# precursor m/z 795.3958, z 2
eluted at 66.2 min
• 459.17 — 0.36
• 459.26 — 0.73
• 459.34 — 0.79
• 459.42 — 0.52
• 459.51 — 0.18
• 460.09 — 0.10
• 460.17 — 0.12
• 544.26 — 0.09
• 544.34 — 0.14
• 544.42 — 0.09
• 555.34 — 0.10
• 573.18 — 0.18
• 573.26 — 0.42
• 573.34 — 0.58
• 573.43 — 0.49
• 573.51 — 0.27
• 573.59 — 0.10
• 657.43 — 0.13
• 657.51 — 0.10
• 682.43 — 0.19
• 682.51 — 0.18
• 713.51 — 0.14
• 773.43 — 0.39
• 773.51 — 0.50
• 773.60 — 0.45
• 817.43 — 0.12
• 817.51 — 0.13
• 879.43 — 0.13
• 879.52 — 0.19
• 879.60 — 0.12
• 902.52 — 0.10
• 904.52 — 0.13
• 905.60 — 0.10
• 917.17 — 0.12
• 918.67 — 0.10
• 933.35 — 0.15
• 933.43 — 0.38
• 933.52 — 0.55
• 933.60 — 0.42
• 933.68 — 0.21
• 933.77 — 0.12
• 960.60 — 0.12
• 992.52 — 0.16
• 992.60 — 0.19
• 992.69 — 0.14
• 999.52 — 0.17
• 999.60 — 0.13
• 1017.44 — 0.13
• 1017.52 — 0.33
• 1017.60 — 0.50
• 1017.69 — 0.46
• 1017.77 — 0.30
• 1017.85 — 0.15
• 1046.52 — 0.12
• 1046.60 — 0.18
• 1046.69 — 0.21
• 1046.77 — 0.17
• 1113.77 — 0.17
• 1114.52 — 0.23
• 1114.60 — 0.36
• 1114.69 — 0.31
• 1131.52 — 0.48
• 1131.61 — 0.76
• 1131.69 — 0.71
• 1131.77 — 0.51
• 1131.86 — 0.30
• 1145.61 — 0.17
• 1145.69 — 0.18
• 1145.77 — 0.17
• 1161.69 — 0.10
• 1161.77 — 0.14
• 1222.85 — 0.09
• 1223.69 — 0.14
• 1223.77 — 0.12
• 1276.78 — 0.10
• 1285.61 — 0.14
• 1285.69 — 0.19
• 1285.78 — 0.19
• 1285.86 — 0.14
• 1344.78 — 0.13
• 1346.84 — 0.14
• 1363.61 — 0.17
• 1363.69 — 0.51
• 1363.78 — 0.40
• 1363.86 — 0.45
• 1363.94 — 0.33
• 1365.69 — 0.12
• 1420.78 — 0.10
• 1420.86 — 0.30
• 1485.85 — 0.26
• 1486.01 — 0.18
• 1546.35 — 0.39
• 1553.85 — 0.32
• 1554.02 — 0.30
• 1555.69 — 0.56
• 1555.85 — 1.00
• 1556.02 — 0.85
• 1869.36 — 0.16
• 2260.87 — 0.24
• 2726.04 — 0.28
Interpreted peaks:
459.34  y4
544.34  b5
555.34  y5-H2O
573.34  y5
657.43  b6
682.43  y12 2+
773.51  y7
817.51  b7
904.52  b8
933.52  y8
999.52  b9-H2O
1017.60  b9
1046.69  y9
1114.60  b10-NH3
1131.61  b10
1161.77  y10
1276.78  y11
1363.69  y12
Possible peptides: {"ILSDDLC(cam)SLNPNTK": "probable"}
Molecular formula: C66H112N18O25S | Mass error: +0.2 ppm | Neutral mass: 1588.777 Da

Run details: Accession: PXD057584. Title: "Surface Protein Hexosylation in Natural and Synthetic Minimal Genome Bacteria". Species in the dataset: Mycoplasmoides genitalium G37 and Mycoplasma mycoides subsp. capri str. GM12. Sample conditions: strain: JCVI-Syn3A; material: membrane-enriched cell fraction; genotype: synthetic minimal genome; medium: SP4 medium with 3 mg/mL maltose; time: stationary phase; extract: trypsin/Lys-C digest, C18 cleanup. Protease for the digest: trypsin. The mass spectrometer used for acquisition was LTQ Orbitrap Velos Pro. The fragment scans are low resolution (about ±0.5 m/z).